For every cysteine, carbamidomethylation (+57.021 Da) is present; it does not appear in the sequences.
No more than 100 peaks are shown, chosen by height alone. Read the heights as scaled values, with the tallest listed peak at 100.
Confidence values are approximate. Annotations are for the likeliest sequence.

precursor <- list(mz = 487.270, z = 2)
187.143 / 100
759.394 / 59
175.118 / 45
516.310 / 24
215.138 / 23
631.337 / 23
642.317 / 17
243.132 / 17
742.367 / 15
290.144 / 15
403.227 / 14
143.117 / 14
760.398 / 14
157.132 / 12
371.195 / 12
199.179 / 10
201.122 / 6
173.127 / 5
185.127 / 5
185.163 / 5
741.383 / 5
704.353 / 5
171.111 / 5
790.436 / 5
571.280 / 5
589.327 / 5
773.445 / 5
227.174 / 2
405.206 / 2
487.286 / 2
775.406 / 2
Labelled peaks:
mz,ion
175.118,y(1)
290.144,y(2)
403.227,y(3)
516.310,y(4)
631.337,y(5)
759.394,y(6)
215.138,b(2)
741.383,y(6)-H2O
742.367,y(6)-NH3
371.195,y(6)-H2O^2
187.143,a(2)
199.179,int(LL-CO)
227.174,int(LL)
760.398,y(6) iso1
Assignment: TLQDLLDR
Confidence: 0.85
Formula: C41H72N12O15 | Share of listed intensity explained: 75% | Neutral mass: 972.525 Da | Order taken from the database: T1-L2

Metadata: Ancient dental calculus from individuals of the western Eurasian steppe, from the Eneolithic to the Late Bronze Age, was analysed by shotgun palaeoproteomics. The aim was to detect dietary milk proteins and their animal source, and to test whether dairying began at the start of the Early Bronze Age. Each run is one individual's calculus extract. For digestion, trypsin was used. Acquired on Q Exactive HF.